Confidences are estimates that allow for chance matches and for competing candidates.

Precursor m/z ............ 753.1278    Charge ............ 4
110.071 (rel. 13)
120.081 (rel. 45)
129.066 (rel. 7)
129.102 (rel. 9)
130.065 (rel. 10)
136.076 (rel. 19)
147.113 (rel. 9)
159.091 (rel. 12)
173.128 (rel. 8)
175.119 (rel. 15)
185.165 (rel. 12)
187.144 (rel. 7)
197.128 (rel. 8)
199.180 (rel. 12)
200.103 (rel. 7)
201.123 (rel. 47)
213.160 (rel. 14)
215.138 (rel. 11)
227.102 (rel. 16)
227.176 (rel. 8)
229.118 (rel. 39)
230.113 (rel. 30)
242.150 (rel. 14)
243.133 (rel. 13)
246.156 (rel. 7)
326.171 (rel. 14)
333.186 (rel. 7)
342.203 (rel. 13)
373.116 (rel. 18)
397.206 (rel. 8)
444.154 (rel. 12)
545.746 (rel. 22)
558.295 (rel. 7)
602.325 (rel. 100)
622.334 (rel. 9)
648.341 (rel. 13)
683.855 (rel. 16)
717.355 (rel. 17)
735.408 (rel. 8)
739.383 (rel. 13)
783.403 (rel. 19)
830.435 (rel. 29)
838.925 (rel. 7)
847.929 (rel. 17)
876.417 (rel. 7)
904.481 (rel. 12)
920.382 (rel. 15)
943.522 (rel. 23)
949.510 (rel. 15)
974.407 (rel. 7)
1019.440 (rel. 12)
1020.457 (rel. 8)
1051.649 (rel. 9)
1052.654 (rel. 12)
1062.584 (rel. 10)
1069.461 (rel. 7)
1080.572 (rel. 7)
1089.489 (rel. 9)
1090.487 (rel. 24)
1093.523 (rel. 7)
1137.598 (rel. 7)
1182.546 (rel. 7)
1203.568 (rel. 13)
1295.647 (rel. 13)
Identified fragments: 175.12 (y1 +R), 246.16 (y2 +A), 333.19 (y3 +S), 602.33 (y6 +PAT), 717.36 (y7 +D), 830.44 (y8 +I), 943.52 (y9 +I), 1080.57 (y10 +H), 1137.60 (y11 +G), 648.34 (y13^2 +GT), 683.86 (y14^2 +A), 783.40 (y16^2 +AQ), 847.93 (y17^2 +E), 904.48 (y18^2 +L), 229.12 (b2 +DL), 342.20 (b3 +L), 1089.49 (b10), 1062.58 (y10-H2O), 739.38 (y15-NH3^2), 838.93 (y17-H2O^2), 201.12 (a2), 129.07 (internal AG), 199.18 (internal LL-CO), 200.10 (internal AQ), 215.14 (internal LE-CO), 227.18 (internal LL), 230.11 (internal AGT), 242.15 (internal LQ), 243.13 (internal LE), 326.17 (internal IDP), 397.21 (internal IDPA), 110.07 (imm(H))
Interpretation: DLLQPEVAVALLEAQAGTGHIIDPATSAR with an iron(III) ion in place of three protons (+52.911 Da); the site is not settled [90%]
Protein match: Plectin (Plec, Q9QXS1) | Location: 3191-3219 | Species: Mus musculus | Neutral mass: 3008.482 Da

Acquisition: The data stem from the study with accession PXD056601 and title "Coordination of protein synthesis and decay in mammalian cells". This sample is of Mus musculus origin. Peptides were produced with trypsin as the protease. Spectra were recorded on Orbitrap Exploris 480 using HCD fragmentation.